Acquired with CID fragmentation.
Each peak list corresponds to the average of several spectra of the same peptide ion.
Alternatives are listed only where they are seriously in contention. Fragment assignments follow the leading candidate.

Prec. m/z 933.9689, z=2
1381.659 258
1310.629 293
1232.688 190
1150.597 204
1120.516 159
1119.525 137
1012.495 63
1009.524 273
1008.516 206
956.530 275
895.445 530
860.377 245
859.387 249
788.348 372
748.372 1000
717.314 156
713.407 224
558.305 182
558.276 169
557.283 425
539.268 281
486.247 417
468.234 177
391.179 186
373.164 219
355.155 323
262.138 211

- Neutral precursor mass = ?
  1865.923 Da, calculated as (m/z − 1.00728) × 2.

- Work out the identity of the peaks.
  262.138 [y2], 391.179 [y3], 748.372 [y6], 895.445 [y7], 1008.516 [y8], 1150.597 [y10], 1310.629 [y11], 1381.659 [y12], 373.164 [b4], 486.247 [b5], 557.283 [b6], 717.314 [b7], 788.348 [b8], 859.387 [b9], 1119.525 [b11], 355.155 [b4-H2O], 468.234 [b5-H2O], 539.268 [b6-H2O], 860.377 [b9 isotope], 1120.516 [b11 isotope]

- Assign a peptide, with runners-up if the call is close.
  DGSIIAC[Carbamidomethyl]AALFPFLEDK
Reliability: almost certain